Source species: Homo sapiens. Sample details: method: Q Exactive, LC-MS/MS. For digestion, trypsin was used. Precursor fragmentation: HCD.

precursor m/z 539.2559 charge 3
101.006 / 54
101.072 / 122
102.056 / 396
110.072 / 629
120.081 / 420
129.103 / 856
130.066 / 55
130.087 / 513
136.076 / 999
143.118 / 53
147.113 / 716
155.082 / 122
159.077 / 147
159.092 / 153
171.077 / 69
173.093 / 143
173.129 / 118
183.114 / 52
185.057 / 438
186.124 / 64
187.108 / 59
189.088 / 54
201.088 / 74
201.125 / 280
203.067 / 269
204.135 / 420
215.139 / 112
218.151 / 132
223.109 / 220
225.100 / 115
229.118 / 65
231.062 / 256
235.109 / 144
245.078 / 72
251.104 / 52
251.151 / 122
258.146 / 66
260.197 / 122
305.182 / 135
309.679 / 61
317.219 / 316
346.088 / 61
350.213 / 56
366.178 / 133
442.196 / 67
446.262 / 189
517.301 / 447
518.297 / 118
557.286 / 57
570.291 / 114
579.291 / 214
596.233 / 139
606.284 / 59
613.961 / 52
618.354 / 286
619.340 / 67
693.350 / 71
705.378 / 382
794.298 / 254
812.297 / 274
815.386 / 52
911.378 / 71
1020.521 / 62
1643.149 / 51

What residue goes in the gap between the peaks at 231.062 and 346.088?
Between the peaks lies a gap of 115.026, matching aspartate (D), for which the residue mass is 115.027.

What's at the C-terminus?
It is lysine (K).

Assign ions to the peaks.
102.056: imm. E, 110.072: imm. H, 129.103: y1-H2O, 130.087: y1-NH3, 147.113: y1, 155.082: TA-H2O internal, 171.077: ST-H2O internal, 173.093: TA internal, 186.124: y2-H2O, 187.108: y2-NH3, 189.088: ST internal, 201.088: AE internal, 201.125: DI-CO internal, 203.067: a2, 204.135: y2, 225.100: HS internal, 229.118: DI internal, 231.062: b2, 251.151: IH internal, 309.679: y6++, 317.219: y3, 346.088: b3, 366.178: DIH internal, 446.262: y4, 517.301: y5, 570.291: y11-H2O++, 579.291: y11++, 596.233: b5, 618.354: y6, 693.350: y13++, 705.378: y7, 794.298: b7-H2O, 911.378: b8, 1020.521: y10

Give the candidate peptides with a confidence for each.
DN[+0.9840]DIHSEVSTAELGK
Certainty: very high

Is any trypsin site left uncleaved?
No site was missed.

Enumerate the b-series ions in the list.
b2, b3, b5 and b8.

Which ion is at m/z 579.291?
m/z 579.291, ion y11++, the last 11 residues (HSEVSTAELGK), charge 2+.